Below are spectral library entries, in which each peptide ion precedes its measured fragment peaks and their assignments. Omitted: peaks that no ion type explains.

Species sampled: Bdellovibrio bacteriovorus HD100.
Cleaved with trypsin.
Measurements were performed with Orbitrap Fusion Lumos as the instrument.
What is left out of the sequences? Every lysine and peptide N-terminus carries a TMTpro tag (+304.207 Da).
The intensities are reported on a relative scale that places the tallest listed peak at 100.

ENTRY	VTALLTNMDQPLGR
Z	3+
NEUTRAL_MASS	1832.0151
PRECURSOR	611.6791
mz            abundance (%) Annotation
175.119       5             y1
216.097       5             TN internal
232.140       10            y2
305.214       4             whole tag
345.227       6             y3
376.288       4             a1
404.282       16            b1
425.250       10            y4-NH3
442.276       39            y4
487.320       7             b2-H2O
505.331       19            b2
548.372       9             a3
553.307       13            y5-NH3
558.357       9             b3-H2O
570.334       39            y5
576.367       100           b3
661.456       8             a4
685.361       26            y6
689.451       93            b4
802.535       16            b5
816.401       18            y7
885.570       4             b6-H2O
903.588       4             b6
913.422       5             y8-NH3
930.445       21            y8
1014.466      6             y9-NH3
1031.490      17            y9
END
Match confidence: very strong

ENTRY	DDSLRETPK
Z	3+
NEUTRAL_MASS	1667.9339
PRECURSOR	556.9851
mz            abundance (%) Annotation
305.215       41            whole tag
420.241       40            b1
446.245       28            b5²⁺
451.320       49            y1
535.266       59            b2
548.376       61            y2
567.844       100           y7²⁺
622.298       49            b3
625.357       79            y8²⁺
649.419       21            y3
735.386       41            b4
END
Match confidence: very strong

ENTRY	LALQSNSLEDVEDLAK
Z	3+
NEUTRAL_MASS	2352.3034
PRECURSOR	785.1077
mz            abundance (%) Annotation
201.123       7             SL internal
245.076       9             ED internal
305.213       7             whole tag
344.144       11            EDV internal
358.159       10            LED internal
418.297       22            b1
445.192       7             SLED internal
451.319       91            y1
489.334       44            b2
522.355       100           y2
602.418       54            b3
635.439       24            y3
730.476       70            b4
750.465       28            y4
799.496       6             b5-H2O
817.509       21            b5
861.497       6             y5-H2O
879.508       29            y5
931.550       23            b6
1000.572      17            b7-H2O
1018.582      22            b7
1093.601      6             y7
1131.663      7             b8
1260.711      7             b9
1375.734      11            b10
END
Match confidence: very strong

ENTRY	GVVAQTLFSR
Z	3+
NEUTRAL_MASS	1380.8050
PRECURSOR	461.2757
mz            abundance (%) Annotation
120.080       100           imm(F)
305.214       31            whole tag
362.236       31            b1
409.217       19            y3
433.308       40            a2
522.303       13            y4
560.371       45            b3
623.350       29            y5
631.411       14            b4
734.385       8             y6-NH3
751.409       12            y6
END
Match confidence: very strong

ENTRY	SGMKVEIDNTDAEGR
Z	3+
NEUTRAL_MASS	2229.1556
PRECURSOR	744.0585
mz            abundance (%) Annotation
232.140       59            y2
305.214       17            whole tag
392.246       19            b1
432.219       99            y4
506.806       27            b4²⁺
556.342       27            b5²⁺
580.309       16            b3
620.864       38            b6²⁺
648.292       14            y6
677.406       18            b7²⁺
734.918       41            b8²⁺
738.054       16            precursor-H2O³⁺
762.336       100           y7
877.363       29            y8
891.456       11            y13²⁺
899.979       47            b11²⁺
919.959       21            y14²⁺
990.444       35            y9
1119.490      43            y10
1218.556      19            y11
END
Match confidence: very strong